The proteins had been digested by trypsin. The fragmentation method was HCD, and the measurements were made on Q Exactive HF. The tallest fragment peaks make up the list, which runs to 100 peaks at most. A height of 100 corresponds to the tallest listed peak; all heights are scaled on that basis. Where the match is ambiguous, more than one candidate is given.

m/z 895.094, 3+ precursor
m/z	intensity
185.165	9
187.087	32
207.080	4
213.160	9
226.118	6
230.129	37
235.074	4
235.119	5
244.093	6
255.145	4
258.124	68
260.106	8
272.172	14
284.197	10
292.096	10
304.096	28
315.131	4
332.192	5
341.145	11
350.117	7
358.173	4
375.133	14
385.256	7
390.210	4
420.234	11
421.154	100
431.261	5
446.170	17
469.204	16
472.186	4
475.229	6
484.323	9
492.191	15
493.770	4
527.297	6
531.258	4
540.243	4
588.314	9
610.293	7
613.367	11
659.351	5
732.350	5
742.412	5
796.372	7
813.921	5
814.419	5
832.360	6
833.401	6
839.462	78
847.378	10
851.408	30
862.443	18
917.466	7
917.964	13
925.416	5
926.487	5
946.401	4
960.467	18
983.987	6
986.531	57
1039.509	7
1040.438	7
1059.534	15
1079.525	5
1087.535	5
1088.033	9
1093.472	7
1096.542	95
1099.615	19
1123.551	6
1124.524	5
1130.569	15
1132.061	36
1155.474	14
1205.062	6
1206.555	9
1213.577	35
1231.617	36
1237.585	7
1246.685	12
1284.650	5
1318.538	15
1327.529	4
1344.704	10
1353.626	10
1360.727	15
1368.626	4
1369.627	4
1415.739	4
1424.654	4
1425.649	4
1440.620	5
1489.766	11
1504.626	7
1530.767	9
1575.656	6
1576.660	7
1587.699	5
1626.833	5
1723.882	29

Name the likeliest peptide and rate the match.
AWM[+31.9898]APQDQPHENFIFPEEVLPR
Confidence in the match: highly likely, 90%

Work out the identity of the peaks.
- y2, 272.17
- y3, 385.26
- y4, 484.32
- y5, 613.37
- y6, 742.41
- y7, 839.46
- y7++, 420.23
- y8, 986.53
- y8++, 493.77
- y9, 1099.62
- y10, 1246.69
- y11, 1360.73
- y12, 1489.77
- y13, 1626.83
- y13++, 813.92
- y14, 1723.88
- y14++, 862.44
- y16++, 983.99
- y18++, 1096.54
- y19++, 1132.06
- y20++, 1213.58
- b2, 258.12
- b3, 421.15
- b4, 492.19
- b20++, 1206.56
- y2-NH3, 255.15
- y15-H2O++, 917.47
- y15-NH3++, 917.96
- y17-NH3++, 1039.51
- y18-H2O++, 1087.54
- y18-NH3++, 1088.03
- y19-NH3++, 1123.55
- y20-NH3++, 1205.06
- a2, 230.13
- internal-VL-CO, 185.17
- internal-M[+31.9898]A-CO, 207.08
- internal-VL, 213.16
- internal-PQ, 226.12
- internal-M[+31.9898]A, 235.07
- internal-PH, 235.12
- internal-QD, 244.09
- internal-PQD, 341.15
- internal-WM[+31.9898], 350.12
- internal-PQDQ, 469.20
- y13++ isotope, 814.42

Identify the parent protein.
Photosystem II D2 protein (psbD, P09192), residues 327 to 348.

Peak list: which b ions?
b2, b3, b4 and b20.